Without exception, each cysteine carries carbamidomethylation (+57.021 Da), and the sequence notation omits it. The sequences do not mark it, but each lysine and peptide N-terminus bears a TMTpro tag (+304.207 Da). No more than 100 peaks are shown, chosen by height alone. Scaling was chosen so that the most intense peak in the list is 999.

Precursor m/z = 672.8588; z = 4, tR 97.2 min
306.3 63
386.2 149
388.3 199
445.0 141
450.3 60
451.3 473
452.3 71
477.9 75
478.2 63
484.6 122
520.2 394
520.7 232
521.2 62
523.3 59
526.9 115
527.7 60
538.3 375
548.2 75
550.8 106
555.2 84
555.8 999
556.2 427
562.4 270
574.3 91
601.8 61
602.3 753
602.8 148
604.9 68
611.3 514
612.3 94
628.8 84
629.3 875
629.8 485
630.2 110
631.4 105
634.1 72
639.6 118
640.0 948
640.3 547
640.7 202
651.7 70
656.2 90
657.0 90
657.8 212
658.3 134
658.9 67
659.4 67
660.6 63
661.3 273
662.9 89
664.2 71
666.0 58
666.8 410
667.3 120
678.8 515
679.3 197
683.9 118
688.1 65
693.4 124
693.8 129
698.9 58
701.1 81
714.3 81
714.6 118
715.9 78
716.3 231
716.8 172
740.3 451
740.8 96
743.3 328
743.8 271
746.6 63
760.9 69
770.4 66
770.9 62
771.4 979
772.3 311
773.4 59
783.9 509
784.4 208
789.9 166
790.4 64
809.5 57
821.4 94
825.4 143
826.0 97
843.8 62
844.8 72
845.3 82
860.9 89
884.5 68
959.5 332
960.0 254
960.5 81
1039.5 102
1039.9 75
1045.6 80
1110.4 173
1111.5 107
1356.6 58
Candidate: GVMDNFAAFVEKCCK
Confidence: confident
Elemental formula: C100[13C]21H193N23[15N]6O32S3 | Monoisotopic mass: 2687.4055 Da | Precursor mass error: +0.2 ppm | Measured neutral mass: 2687.406 Da
Peaks accounted for: 451.3 is y1+, 611.3 is y2+, 306.3 is y2++, 771.4 is y3+, 386.2 is y3++, 602.3 is y4++, 666.8 is y5++, 716.3 is y6++, 789.9 is y7++, 825.4 is y8++, 550.8 is y8+++, 860.9 is y9++, 821.4 is b5+, 520.2 is b7++, 1110.4 is b8+, 555.8 is b8++, 629.3 is b9++, 1356.6 is b10+, 678.8 is b10++, 743.3 is b11++, 959.5 is b12++, 574.3 is b3-H2O+ or y9+++, 1039.5 is b7+ or b13++, 452.3 is y1+ isotope, 612.3 is y2+ isotope, 772.3 is y3+ isotope, 1111.5 is b8+ isotope

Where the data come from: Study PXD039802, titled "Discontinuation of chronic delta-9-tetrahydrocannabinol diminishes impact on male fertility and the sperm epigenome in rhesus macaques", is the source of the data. organism=Macaca mulatta. Adult male rhesus macaques consumed daily THC edibles with stepwise dose increases, then stopped THC; each animal served as its own control. Seminal fluid was sampled before THC, at moderate and heavy THC doses, and after discontinuation, and compared by TMT quantitative proteomics. Conditions of this sample: run type: fraction series; material: seminal fluid; mixed conditions: pre-THC, moderate THC, heavy THC and post-discontinuation samples plus pooled reference. Digestion protease: trypsin. The mass spectrometer used for acquisition was Orbitrap Fusion. Fragment masses are of low resolution, good to about 0.5 m/z.